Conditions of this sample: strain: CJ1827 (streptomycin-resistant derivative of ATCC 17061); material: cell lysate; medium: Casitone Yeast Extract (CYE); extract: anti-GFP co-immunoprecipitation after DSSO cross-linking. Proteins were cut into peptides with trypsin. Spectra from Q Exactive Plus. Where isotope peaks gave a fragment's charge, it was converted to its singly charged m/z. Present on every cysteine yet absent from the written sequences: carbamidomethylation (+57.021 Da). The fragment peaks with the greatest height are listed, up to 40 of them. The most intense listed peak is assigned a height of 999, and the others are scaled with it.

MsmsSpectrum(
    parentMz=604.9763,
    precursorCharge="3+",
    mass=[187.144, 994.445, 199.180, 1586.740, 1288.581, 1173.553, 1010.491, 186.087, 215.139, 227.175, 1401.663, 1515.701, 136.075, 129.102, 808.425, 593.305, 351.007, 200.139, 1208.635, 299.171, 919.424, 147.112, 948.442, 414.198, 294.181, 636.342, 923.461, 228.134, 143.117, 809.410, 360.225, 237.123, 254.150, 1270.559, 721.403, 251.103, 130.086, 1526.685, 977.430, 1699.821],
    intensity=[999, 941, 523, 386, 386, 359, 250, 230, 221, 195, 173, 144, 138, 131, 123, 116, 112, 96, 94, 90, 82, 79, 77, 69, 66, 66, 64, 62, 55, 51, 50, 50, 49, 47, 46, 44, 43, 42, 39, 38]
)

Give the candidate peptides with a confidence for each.
1. LLANIDYSDSKGNQFK (prob. 0.99)

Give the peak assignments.
199.180 [a2], 1586.740 [y14], 1288.581 [y11], 1173.553 [y10], 1010.491 [y9], 186.087 [int(AN)], 227.175 [b2], 1401.663 [y12], 1515.701 [y13], 136.075 [imm(Y)], 129.102 [y1-H2O], 808.425 [y7], 593.305 [y5], 200.139 [int(NI-CO)], 299.171 [int(LAN)], 147.112 [y1], 414.198 [int(ANID)], 294.181 [y2], 923.461 [y8], 228.134 [int(NI)], 1270.559 [y11-H2O], 721.403 [y6], 251.103 [int(YS)], 130.086 [y1-NH3], 1699.821 [y15]